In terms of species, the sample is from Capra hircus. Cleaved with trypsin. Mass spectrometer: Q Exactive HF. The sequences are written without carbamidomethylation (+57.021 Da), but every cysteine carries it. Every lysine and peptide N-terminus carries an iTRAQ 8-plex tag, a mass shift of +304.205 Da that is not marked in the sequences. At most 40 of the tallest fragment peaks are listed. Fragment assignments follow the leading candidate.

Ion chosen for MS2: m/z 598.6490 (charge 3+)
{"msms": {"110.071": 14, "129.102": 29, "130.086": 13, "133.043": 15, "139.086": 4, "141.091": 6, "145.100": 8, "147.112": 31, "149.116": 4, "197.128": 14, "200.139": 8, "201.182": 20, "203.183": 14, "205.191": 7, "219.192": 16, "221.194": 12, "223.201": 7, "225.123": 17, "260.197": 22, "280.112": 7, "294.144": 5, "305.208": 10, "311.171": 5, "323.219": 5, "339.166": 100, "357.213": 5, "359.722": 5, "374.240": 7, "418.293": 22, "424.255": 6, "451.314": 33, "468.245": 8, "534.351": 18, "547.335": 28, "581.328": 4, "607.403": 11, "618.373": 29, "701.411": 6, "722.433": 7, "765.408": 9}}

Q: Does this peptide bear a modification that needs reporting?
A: Yes, the peptide carries oxidation on M4.

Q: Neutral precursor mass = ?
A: 1792.925 Da, where the mass equals 3 times (m/z − 1.00728).

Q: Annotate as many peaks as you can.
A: imm. C(cam) = 133.043, whole tag = 305.208, b1 = 418.293, y1 = 451.314, b2 = 547.335, y3 = 607.403, b3 = 618.373, b4-CH4SO = 701.411, y4 = 722.433, b4 = 765.408

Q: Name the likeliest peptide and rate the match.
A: LEAM[Oxidation]CFDGVK - high

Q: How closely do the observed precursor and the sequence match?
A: The theoretical value, m/z 598.6510, yields a relative error of -3.4 ppm.